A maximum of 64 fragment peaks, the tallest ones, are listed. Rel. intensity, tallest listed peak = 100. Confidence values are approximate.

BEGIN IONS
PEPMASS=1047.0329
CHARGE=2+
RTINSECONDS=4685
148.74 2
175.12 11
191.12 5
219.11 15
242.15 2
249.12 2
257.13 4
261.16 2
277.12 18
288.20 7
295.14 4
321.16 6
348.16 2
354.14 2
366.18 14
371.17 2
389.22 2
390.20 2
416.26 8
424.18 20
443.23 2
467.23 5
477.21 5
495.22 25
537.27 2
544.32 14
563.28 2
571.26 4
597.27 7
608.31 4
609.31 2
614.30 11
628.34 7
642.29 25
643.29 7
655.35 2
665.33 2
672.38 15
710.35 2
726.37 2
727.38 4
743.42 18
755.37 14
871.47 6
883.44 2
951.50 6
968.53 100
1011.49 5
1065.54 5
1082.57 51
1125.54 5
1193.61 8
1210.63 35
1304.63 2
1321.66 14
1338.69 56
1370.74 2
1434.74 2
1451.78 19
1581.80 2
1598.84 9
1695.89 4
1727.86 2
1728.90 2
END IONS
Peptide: AFFEFIQQNPQAQQQLR (prob. 0.99)
Modifications: none | Molecular formula: C95H141N27O27 | Calculated mass: 2092.0490 Da | Bond coverage: 15 of 16 | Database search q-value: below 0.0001 | Taxon: Paracoccus denitrificans | Precursor neutral mass: 2092.051 Da | Order not fixed by the main ion series: A1-F2
Assignments:
  175.12 y1
  191.12 a2
  219.11 b2
  242.15 int(IQ)
  249.12 int(FE-28)
  257.13 int(QQ)
  261.16 int(FI)
  277.12 int(FE)
  288.20 y2
  295.14 int(FF)
  366.18 b3
  371.17 int(QQN)
  389.22 int(FIQ)
  390.20 int(EFI)
  416.26 y3
  424.18 int(FFE)
  467.23 a4
  477.21 b4-18
  495.22 b4
  537.27 int(FEFI)
  544.32 y4
  571.26 int(FFEF)
  614.30 a5
  642.29 b5
  655.35 y5-17
  672.38 y5
  727.38 a6
  743.42 y6
  755.37 b6
  871.47 y7
  883.44 b7
  951.50 y8-17
  968.53 y8
  1011.49 b8
  1065.54 y9-17
  1082.57 y9
  1125.54 b9
  1193.61 y10-17
  1210.63 y10
  1321.66 y11-17
  1338.69 y11
  1434.74 y12-17
  1451.78 y12
  1598.84 y13

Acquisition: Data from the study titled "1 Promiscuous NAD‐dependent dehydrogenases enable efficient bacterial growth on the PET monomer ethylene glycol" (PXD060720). This sample is of Paracoccus denitrificans SD1 origin. For digestion, trypsin was used. Setup: Orbitrap Exploris 480, HCD.